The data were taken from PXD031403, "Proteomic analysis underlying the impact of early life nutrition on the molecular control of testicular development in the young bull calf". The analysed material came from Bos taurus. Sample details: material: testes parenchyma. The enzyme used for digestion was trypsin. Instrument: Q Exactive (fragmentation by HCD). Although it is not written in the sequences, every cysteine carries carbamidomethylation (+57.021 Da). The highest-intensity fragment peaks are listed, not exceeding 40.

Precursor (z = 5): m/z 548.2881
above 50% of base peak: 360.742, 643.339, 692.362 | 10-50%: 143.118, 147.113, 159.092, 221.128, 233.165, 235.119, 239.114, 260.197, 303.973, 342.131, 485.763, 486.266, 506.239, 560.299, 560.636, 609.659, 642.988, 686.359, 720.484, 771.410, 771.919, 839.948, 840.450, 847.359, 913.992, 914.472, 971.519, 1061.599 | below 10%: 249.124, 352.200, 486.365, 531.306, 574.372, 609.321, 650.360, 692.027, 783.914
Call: AVTHIQFTSWPDHGVPEDPHLLLK, 90%
Calculated mass: 2736.4024 Da | Cleavages seen: 7 of 23 | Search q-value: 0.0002 | Source protein: Receptor-type tyrosine-protein phosphatase C (PTPRC, A0AAA9S9Q3) | Location: 839-862 | Neutral mass: 2736.404 Da | Order not fixed by the main ion series: A1-Q6, F7-W10, P11-V15, P16-D18, P19-H20
Assigned peaks: [(143.118, "a(2)"), (147.113, "y(1)"), (159.092, "W immonium"), (260.197, "y(2)"), (342.131, "internal PED"), (352.200, "internal THI"), (360.742, "y(6)²⁺"), (486.365, "y(4)"), (506.239, "internal PDHGV"), (531.306, "y(9)²⁺"), (574.372, "internal PHLLL"), (650.360, "b(6)"), (720.484, "y(6)"), (783.914, "y(14)²⁺"), (1061.599, "y(9)")]